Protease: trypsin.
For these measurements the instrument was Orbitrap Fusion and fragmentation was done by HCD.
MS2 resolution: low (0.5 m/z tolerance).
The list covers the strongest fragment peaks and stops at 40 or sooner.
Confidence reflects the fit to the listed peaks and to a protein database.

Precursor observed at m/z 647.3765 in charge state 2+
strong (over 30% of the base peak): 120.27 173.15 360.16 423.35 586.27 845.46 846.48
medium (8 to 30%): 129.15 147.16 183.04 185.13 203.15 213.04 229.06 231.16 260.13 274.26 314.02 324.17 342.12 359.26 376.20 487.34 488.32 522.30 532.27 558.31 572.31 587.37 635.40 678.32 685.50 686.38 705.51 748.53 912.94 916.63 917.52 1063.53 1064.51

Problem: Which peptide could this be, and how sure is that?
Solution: ETFAPILYVIK
Match confidence: 99%

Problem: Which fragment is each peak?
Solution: {"y1": 147.16, "y2": 260.13, "y3": 359.26, "y4": 522.30, "y5": 635.40, "y6": 748.53, "y7": 845.46, "y7++": 423.35, "y8": 916.63, "y9": 1063.53, "y9++": 532.27, "b2": 231.16, "y1-H2O": 129.15, "b2-H2O": 213.04, "b3-H2O": 360.16, "a2": 203.15, "Imm-F": 120.27, "y7 M+1": 846.48, "y9 M+1": 1064.51}

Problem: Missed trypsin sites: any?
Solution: None.

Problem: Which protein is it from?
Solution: Alpha-aminoadipic semialdehyde dehydrogenase (XELAEV_18007955mg, A0A974E241), residues 428 to 438; number of other genes with the same peptide: 1.

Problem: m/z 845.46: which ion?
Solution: Ion: y7. m/z: 845.46. Corresponds to the last 7 residues (PILYVIK), charge 1+.